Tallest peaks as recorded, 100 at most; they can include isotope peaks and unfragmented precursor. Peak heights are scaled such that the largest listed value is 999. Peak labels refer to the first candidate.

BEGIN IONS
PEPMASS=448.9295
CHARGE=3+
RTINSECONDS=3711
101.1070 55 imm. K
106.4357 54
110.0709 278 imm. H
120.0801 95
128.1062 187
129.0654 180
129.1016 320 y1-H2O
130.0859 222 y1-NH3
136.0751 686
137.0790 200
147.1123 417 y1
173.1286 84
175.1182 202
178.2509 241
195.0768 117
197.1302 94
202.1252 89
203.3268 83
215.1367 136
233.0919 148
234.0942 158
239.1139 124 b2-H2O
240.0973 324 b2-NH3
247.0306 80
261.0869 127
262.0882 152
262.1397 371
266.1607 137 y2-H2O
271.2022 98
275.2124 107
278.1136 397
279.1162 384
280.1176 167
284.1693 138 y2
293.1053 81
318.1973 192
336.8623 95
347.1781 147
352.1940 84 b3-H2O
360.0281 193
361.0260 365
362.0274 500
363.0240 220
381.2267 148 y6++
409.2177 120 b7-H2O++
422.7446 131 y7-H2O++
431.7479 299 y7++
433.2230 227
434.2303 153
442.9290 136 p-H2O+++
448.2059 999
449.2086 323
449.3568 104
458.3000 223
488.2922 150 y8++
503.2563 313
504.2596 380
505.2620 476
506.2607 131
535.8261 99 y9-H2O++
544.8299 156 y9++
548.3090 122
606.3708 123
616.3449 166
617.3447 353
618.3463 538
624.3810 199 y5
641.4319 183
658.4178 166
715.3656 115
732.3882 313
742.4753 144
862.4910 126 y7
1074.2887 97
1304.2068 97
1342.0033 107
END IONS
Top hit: QQLITHNILHK
Confidence: firm, 99%
Error: -0.5 ppm; Explained intensity: 23%; Cleavages seen: 7 of 10; Precursor neutral mass: 1343.767 Da

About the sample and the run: Recorded for this sample: organism: Saccharomyces cerevisiae. Proteins were digested with trypsin. Ions fragmented via HCD.